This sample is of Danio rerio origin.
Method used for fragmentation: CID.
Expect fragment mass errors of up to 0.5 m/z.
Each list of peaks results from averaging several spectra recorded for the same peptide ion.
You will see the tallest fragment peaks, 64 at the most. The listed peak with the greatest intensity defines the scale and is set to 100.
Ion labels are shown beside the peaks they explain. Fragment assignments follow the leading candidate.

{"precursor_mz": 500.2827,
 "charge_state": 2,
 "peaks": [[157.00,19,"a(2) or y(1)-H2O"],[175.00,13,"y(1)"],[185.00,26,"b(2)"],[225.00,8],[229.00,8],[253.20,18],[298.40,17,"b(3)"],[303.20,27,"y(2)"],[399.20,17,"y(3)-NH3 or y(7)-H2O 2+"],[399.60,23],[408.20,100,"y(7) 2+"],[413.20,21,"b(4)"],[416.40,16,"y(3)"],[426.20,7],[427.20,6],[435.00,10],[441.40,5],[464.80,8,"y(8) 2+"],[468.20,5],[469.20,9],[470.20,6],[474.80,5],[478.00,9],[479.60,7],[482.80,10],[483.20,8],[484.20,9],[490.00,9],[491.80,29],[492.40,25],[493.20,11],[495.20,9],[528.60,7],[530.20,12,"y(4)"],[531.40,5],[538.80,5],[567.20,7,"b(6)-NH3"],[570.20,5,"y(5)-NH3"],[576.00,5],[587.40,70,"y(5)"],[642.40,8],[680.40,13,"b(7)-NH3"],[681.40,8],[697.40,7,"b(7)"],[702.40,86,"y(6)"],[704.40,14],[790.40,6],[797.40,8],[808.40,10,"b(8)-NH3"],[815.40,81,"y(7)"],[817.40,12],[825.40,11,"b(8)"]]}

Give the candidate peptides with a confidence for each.
  ALLDGNIQR (confidence 0.99)

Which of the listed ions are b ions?
b2, b3, b4, b7 and b8.